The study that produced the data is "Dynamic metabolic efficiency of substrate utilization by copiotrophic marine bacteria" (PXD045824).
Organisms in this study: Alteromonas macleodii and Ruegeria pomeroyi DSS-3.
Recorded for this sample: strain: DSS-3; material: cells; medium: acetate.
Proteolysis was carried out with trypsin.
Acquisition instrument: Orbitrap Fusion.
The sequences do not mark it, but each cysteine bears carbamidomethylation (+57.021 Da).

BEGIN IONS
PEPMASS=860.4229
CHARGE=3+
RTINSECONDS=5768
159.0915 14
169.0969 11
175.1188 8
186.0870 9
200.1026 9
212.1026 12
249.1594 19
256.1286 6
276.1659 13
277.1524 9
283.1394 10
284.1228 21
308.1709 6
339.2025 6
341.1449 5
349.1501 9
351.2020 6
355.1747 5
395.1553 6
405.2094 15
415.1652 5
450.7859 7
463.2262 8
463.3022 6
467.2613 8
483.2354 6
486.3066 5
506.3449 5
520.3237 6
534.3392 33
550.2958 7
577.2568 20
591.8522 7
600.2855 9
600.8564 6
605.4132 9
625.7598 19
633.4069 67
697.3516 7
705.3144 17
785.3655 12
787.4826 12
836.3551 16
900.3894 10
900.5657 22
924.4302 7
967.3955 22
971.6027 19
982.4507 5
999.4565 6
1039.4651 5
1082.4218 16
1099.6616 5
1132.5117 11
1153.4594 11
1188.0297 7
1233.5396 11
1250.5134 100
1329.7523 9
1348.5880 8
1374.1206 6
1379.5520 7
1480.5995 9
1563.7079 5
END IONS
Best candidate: VLLHAVPGLAQTEPADMMQGDETR
Certainty: almost certain
Precursor mass error: -2.0 ppm
Intensity explained: 70%
Backbone bonds with an ion: 18 of 23
From protein: 2-dehydro-3-deoxygalactonokinase, putative (SPO0785, Q5LVB7)
Position in protein: 89-112
Residues whose order the peaks leave open: V1-H4, P7-G8, G20-D21
Assignments:
| m/z | ion |
|---|---|
| 169.0969 | int(PA) |
| 175.1188 | y1 |
| 186.0870 | int(QG) |
| 200.1026 | int(AQ) |
| 276.1659 | y2 |
| 284.1228 | int(PAD) |
| 308.1709 | int(HAV) |
| 339.2025 | int(PGLA) |
| 405.2094 | y3 |
| 415.1652 | int(PADM) |
| 450.7859 | b9++ |
| 463.3022 | b4 |
| 467.2613 | int(PGLAQ) |
| 486.3066 | b10++ |
| 506.3449 | a5 |
| 534.3392 | b5 |
| 577.2568 | y5 |
| 591.8522 | b12-H2O++ |
| 600.8564 | b12++ |
| 605.4132 | a6 |
| 625.7598 | y11++ |
| 633.4069 | b6 |
| 705.3144 | y6 |
| 787.4826 | b8 |
| 836.3551 | y7 |
| 900.5657 | b9 |
| 967.3955 | y8 |
| 971.6027 | b10 |
| 1082.4218 | y9 |
| 1099.6616 | b11 |
| 1153.4594 | y10 |
| 1250.5134 | y11 |
| 1329.7523 | b13 |
| 1379.5520 | y12 |
| 1480.5995 | y13 |
Apparently also in the isolation window: IYGQFSPAWQSVDDGVQSKDSFVDNAHSNSR, charge 4, m/z 861.15; its peaks: b2 277.1524, y4 463.2262, y5 600.2855, y7 785.3655, y8 900.3894, y9 999.4565, y12 1348.5880, y14 1563.7079